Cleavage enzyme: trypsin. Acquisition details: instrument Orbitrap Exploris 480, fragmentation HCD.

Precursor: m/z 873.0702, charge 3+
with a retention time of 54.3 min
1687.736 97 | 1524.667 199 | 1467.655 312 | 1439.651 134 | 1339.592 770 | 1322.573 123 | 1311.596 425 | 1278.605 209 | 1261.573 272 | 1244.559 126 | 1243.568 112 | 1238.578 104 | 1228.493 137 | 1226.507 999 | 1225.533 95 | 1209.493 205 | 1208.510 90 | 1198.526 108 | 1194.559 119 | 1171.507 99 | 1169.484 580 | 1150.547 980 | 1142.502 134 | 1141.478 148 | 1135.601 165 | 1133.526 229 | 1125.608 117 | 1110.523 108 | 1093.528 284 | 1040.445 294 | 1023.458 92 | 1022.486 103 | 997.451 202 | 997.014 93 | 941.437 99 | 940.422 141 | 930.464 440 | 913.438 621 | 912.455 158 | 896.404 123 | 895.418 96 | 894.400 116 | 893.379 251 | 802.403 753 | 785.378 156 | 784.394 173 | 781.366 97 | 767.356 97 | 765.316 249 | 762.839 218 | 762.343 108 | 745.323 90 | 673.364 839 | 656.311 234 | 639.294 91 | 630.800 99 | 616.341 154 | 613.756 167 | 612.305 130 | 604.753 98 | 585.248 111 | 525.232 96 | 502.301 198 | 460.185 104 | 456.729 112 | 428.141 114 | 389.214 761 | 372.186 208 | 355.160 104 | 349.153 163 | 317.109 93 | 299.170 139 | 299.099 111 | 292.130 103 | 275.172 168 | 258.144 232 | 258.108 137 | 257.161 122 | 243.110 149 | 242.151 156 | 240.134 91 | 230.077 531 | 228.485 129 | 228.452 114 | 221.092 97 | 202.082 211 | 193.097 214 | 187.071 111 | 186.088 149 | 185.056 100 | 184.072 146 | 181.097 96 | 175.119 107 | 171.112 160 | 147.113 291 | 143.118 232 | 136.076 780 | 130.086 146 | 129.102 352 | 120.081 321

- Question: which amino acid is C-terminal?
  Lysine, i.e. K.

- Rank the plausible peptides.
  NDSEYRQFEGLQGYQEGNINQK
Certainty: 0.99
Other contenders: none

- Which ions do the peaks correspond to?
  immonium F 120.081
y1-H2O 129.102
y1-NH3 130.086
immonium Y 136.076
internal-GL-CO 143.118
y1 147.113
internal-GL 171.112
internal-QG 186.088
internal-EG 187.071
internal-GY-CO 193.097
a2 202.082
internal-GY 221.092
b2 230.077
internal-LQ 242.151
internal-NQ 243.110
y2-H2O 257.161
internal-QE 258.108
y2-NH3 258.144
y2 275.172
internal-YQ 292.130
b3-H2O 299.099
internal-GLQ 299.170
b3 317.109
internal-QGY 349.153
y3-NH3 372.186
y3 389.214
b4-H2O 428.141
y8-H2O²⁺ 456.729
y4 502.301
b9²⁺ 585.248
b10-H2O²⁺ 604.753
b10²⁺ 613.756
y5 616.341
y11-H2O²⁺ 630.800
y6 673.364
b13²⁺ 762.839
b6 765.316
y7-H2O 784.394
y7-NH3 785.378
y7 802.403
b7 893.379
y8-H2O 912.455
y8-NH3 913.438
y8 930.464
b8 1040.445
y9 1093.528
y10-NH3 1133.526
y10 1150.547
b9 1169.484
y20²⁺ 1194.559
b10-NH3 1209.493
b10 1226.507
y21-NH3²⁺ 1243.568
y11-NH3 1261.573
y11 1278.605
a11 1311.596
b11-NH3 1322.573
b11 1339.592
a12 1439.651
b12 1467.655
b13 1524.667
b14 1687.736

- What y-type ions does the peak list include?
  y1, y2, y3, y4, y5, y6, y7, y8, y9, y10, y11 and y20.

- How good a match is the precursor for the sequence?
  Calculated m/z: 873.0686; error: +1.8 ppm.